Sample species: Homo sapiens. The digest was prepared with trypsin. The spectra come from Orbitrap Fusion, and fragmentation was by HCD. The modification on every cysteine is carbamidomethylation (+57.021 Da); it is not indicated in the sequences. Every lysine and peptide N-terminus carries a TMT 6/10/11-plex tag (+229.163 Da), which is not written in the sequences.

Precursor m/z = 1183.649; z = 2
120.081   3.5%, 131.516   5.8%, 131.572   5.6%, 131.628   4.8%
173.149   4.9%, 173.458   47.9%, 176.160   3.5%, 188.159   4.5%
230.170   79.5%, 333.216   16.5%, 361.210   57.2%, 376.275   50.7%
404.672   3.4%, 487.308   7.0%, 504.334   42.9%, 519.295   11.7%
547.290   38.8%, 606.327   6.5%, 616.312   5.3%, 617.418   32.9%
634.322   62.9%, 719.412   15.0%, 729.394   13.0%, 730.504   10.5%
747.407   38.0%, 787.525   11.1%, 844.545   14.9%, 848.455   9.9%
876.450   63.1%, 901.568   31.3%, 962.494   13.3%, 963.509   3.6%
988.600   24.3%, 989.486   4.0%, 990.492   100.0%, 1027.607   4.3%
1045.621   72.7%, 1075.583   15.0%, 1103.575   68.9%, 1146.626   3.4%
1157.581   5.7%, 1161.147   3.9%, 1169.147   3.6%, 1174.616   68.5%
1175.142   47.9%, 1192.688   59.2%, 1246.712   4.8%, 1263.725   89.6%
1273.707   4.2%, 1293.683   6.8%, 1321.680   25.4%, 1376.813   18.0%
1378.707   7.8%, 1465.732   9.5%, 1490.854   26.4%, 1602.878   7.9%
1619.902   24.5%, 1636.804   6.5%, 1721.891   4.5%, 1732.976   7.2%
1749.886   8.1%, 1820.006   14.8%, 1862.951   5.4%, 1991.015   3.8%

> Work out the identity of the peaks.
[(376.275, "y1"), (504.334, "y2"), (617.418, "y3"), (730.504, "y4"), (787.525, "y5"), (844.545, "y6"), (901.568, "y7"), (988.600, "y8"), (1045.621, "y9"), (1192.688, "y10"), (1263.725, "y11"), (1376.813, "y12"), (1490.854, "y13"), (1619.902, "y14"), (1732.976, "y15"), (1820.006, "y16"), (361.210, "b1"), (547.290, "b2"), (634.322, "b3"), (747.407, "b4"), (876.450, "b5"), (990.492, "b6"), (1103.575, "b7"), (1174.616, "b8"), (1321.680, "b9"), (1378.707, "b10"), (1465.732, "b11"), (1636.804, "b14"), (1749.886, "b15"), (1991.015, "b17"), (487.308, "y2-NH3"), (1027.607, "y9-H2O"), (1602.878, "y14-NH3"), (616.312, "b3-H2O"), (729.394, "b4-H2O"), (1157.581, "b8-NH3"), (333.216, "a1"), (519.295, "a2"), (606.327, "a3"), (719.412, "a4"), (848.455, "a5"), (962.494, "a6"), (1075.583, "a7"), (1293.683, "a9"), (1721.891, "a15"), (1175.142, "prec-NH3^2"), (120.081, "immonium F"), (230.170, "whole tag")]

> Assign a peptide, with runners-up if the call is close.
{"MWSIENIAFGSGGGLLQK": "99%"}

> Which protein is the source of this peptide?
Nicotinamide phosphoribosyltransferase (NAMPT, P43490), residues 372 to 389.

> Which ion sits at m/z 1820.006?
The peak at m/z 1820.006 comes from y16, that is, the last 16 residues (SIENIAFGSGGGLLQK), charge 1+.

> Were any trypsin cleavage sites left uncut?
There are none.